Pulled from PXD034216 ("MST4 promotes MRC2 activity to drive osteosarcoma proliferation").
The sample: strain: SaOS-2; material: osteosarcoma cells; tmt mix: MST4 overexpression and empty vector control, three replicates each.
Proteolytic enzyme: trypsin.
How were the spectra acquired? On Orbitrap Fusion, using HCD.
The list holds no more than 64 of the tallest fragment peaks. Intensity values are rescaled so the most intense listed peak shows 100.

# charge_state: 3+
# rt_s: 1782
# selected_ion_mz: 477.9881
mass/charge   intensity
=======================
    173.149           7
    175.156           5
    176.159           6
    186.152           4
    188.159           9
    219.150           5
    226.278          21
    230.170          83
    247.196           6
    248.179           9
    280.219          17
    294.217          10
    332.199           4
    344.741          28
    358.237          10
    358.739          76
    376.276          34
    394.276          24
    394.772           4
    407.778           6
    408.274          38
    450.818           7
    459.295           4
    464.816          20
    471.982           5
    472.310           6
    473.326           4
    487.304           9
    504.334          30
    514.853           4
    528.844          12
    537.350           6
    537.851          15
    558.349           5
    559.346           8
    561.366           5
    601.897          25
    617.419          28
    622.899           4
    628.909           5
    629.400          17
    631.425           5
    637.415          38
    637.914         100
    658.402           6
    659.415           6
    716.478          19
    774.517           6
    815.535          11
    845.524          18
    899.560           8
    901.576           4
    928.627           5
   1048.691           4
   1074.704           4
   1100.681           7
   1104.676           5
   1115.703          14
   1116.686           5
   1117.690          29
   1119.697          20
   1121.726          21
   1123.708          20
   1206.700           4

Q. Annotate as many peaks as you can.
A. 376.276 is y1, 504.334 is y3, 617.419 is y4, 845.524 is y6, 294.217 is b1++, 815.535 is b3, 408.274 is b3++, 928.627 is b4, 464.816 is b4++, 528.844 is b6++, 487.304 is y3-NH3, 471.982 is precursor-H2O+++, 472.310 is precursor-NH3+++, 716.478 is precursor++, 230.170 is whole tag

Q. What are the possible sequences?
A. [TMT6plex]-K[TMT6plex]DILGAK[TMT6plex], probability 0.85

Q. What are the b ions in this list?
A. b1, b3, b4 and b6.

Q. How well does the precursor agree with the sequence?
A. Since the calculated m/z is 477.9883, the error works out to -0.3 ppm.

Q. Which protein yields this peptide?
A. Protein O-mannosyl-transferase TMTC3 (TMTC3, Q6ZXV5), residues 752 to 758.